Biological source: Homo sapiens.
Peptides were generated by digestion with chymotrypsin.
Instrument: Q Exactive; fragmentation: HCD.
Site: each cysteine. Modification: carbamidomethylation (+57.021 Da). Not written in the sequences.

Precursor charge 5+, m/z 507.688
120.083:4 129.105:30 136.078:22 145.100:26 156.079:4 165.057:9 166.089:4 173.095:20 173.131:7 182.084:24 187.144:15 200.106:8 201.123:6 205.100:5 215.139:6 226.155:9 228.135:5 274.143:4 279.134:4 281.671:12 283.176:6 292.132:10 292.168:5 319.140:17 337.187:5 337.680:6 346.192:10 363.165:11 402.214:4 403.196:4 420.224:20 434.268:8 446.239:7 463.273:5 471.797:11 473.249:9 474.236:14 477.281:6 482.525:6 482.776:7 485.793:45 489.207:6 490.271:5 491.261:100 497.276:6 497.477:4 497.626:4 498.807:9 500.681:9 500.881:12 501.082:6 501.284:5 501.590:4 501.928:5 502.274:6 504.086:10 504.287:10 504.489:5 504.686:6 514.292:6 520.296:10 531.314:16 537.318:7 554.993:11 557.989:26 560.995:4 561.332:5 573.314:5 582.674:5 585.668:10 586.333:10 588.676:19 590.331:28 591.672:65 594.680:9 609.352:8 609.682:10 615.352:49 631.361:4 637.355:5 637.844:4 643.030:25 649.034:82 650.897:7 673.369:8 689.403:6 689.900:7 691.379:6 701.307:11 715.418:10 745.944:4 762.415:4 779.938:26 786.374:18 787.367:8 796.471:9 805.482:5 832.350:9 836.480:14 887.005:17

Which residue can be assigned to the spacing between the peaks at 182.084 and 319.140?
The observed gap, 137.056, agrees with the residue mass of histidine (H), 137.059.

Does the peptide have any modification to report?
No modification to report.

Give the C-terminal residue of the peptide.
Y (tyrosine).

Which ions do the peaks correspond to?
182.084 y1, 319.140 y2, 631.361 y5, 650.897 y10++, 434.268 y10+++, 715.418 y11++, 477.281 y11+++, 779.938 y12++, 520.296 y12+++, 836.480 y13++, 557.989 y13+++, 887.005 y14++, 591.672 y14+++, 615.352 y15+++, 649.034 y16+++, 292.168 b2, 420.224 b3, 491.261 b4, 590.331 b5, 691.379 b6, 346.192 b6++, 762.415 b7, 402.214 b3-H2O, 403.196 b3-NH3, 473.249 b4-H2O, 474.236 b4-NH3, 673.369 b6-H2O, 337.187 b6-H2O++, 337.680 b6-NH3++, 504.086 precursor-H2O^5, 504.287 precursor-NH3^5, 187.144 int. TL-CO, 201.123 int. VT, 215.139 int. TL, 292.132 int. YQ, 363.165 int. YQA, 136.078 immonium Y, 504.489 precursor-NH3^5 iso1, 504.686 precursor-NH3^5 iso2

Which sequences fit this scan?
KYQAVTATLEEKRKEKAKIHY (99%)

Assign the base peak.
The peak at m/z 491.261 is the ion b4, which here means the first 4 residues (KYQA), charge 1+.